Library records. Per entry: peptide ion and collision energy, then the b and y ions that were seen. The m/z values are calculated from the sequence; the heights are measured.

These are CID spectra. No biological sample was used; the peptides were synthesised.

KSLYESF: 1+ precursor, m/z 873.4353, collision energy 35
253.118/2% y2+
329.218/7% b3+
382.161/5% y3+
492.282/35% b4+
545.224/12% y4+
621.324/100% b5+
658.308/8% y5+
708.356/84% b6+
745.340/8% y6+

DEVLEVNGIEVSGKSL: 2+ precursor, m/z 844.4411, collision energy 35
245.077/9% b2+
344.145/33% b3+
347.229/7% y3+
404.250/28% y4+
416.742/2% y8++
445.253/4% y9++
457.229/24% b4+
491.282/95% y5+
502.275/6% y10++
586.272/44% b5+
590.351/74% y6+
616.330/6% y12++
672.872/26% y13++
685.340/59% b6+
719.393/92% y7+
722.406/23% y14++
735.378/11% b14++
778.894/85% b15++
786.928/38% y15++
799.383/30% b7+
832.477/13% y8+
856.405/11% b8+
889.499/57% y9+
969.489/70% b9+
1003.542/100% y10+
1098.531/56% b10+
1102.610/67% y11+
1197.600/91% b11+
1231.653/65% y12+
1284.632/34% b12+
1341.653/10% b13+
1344.737/30% y13+
1443.805/5% y14+
1469.748/25% b14+

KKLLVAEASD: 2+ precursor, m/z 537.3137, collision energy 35
221.077/36% y2+
257.197/9% b2+
292.114/25% y3+
327.239/2% b6++
370.281/14% b3+
391.760/7% b7++
421.157/22% y4+
427.279/27% b8++
470.795/58% b9++
473.266/7% y9++
483.365/56% b4+
492.194/57% y5+
582.434/100% b5+
591.262/24% y6+
653.471/52% b6+
704.346/19% y7+
782.513/58% b7+
817.430/11% y8+
853.551/76% b8+
940.583/11% b9+
945.525/17% y9+

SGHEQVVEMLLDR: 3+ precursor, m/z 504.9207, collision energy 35
175.119/3% y1+
258.661/3% y4++
290.146/15% y2+
319.648/2% b6++
324.181/6% y5++
369.182/16% b7++
388.702/7% y6++
403.230/100% y3+
433.704/19% b8++
438.236/6% y7++
487.771/3% y8++
499.224/1% b9++
516.314/19% y4+
539.221/1% b5+
555.766/60% b10++
612.308/18% b11++
638.289/11% b6+
647.354/16% y5+
669.822/3% b12++
737.358/8% b7+
776.397/21% y6+
866.400/7% b8+
875.466/1% y7+
997.441/4% b9+

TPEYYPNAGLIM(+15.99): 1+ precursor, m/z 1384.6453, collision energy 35
520.280/2% y5+
654.277/5% b5+
731.376/100% y7+
751.330/2% b6+
865.373/5% b7+
894.439/22% y8+
936.410/18% b8+
993.431/8% b9+
1057.502/12% y9+
1106.515/32% b10+
1186.545/5% y10+
1219.599/95% b11+
1283.598/3% y11+

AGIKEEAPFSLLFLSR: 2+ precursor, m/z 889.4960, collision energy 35
370.245/2% b4+
375.235/2% y3+
499.287/8% b5+
522.303/6% y4+
628.330/10% b6+
635.388/6% y5+
699.367/28% b7+
748.472/3% y6+
768.925/29% y13++
796.420/1% b8+
825.467/5% y14++
835.504/5% y7+
853.977/2% y15++
943.488/2% b9+
982.572/2% y8+
1030.520/1% b10+
1079.625/100% y9+
1143.604/4% b11+
1150.662/40% y10+
1256.688/6% b12+
1279.704/34% y11+
1403.757/3% b13+
1408.747/37% y12+
1516.841/3% b14+
1536.842/2% y13+
1603.873/2% b15+